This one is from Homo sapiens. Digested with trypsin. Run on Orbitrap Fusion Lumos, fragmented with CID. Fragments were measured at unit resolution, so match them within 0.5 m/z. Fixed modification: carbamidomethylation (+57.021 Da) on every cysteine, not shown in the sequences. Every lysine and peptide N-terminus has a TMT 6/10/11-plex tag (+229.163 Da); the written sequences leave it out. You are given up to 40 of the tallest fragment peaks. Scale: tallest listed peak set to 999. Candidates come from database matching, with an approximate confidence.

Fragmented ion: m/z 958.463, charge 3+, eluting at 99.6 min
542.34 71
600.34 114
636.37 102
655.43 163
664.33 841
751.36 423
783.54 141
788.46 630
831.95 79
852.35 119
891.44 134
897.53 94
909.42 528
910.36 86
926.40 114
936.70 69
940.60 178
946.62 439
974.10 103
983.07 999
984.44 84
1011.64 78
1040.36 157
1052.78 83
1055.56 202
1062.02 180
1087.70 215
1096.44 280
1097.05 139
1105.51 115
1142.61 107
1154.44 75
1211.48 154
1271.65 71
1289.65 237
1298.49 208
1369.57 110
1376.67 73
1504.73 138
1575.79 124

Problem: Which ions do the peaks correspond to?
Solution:
b19++	983.07
y6	664.33
b15++	788.46
y9	909.42
y7	751.36
b22-H2O++	1096.44
b12	1289.65
y13	1298.49
b10	1055.56
b21++	1062.02
b5	655.43
y10	1040.36
y12	1211.48
b7	783.54
b14	1504.73
y9-H2O	891.44
b15	1575.79
y8	852.35
b22++	1105.51
y14	1369.57
b11	1142.61
b19-H2O++	974.10
b8	897.53
y9 isotope	910.36
b9	984.44
b16++	831.95
b20++	1011.64
y11	1154.44
b13	1376.67
b12-H2O	1271.65
b4	542.34

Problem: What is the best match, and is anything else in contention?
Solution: AAGLLGANSASFSQASGNMGTSPSSM[Oxidation]AR
Confidence: 99%
Alternatives: nothing close